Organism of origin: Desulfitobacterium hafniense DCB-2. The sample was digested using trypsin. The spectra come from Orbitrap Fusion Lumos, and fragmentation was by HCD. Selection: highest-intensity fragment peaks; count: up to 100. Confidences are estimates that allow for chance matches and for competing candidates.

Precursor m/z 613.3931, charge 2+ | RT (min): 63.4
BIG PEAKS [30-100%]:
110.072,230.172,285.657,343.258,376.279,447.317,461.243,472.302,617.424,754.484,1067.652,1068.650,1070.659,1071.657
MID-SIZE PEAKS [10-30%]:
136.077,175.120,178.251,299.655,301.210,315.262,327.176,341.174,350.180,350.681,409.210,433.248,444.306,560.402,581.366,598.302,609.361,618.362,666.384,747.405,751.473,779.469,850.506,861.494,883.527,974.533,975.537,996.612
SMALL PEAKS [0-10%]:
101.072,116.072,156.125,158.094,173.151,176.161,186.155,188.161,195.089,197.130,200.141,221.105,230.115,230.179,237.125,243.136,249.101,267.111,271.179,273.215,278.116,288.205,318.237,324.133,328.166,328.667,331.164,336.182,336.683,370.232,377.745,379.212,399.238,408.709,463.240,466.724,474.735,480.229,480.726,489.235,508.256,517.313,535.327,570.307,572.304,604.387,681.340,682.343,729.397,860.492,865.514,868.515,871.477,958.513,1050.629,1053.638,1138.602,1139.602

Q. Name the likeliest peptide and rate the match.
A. (+229.16)-LQ(+0.98)HGLAK(+229.16)
Match confidence: confident

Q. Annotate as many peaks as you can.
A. 376.279 y1; 447.317 y2; 560.402 y3; 617.424 y4; 754.484 y5; 377.745 y5^2; 883.527 y6; 343.258 b1; 472.302 b2; 609.361 b3; 666.384 b4; 779.469 b5; 850.506 b6; 315.262 a1; 444.306 a2; 581.366 a3; 751.473 a5; 604.387 parent-18^2; 324.133 internal Q(+0.98)HG; 379.212 internal HGLA; 110.072 H immonium; 230.172 tag ion

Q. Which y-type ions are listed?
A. y1, y2, y3, y4, y5 and y6.

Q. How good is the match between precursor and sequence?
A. The error is +9.8 ppm relative to the theoretical m/z of 613.3871.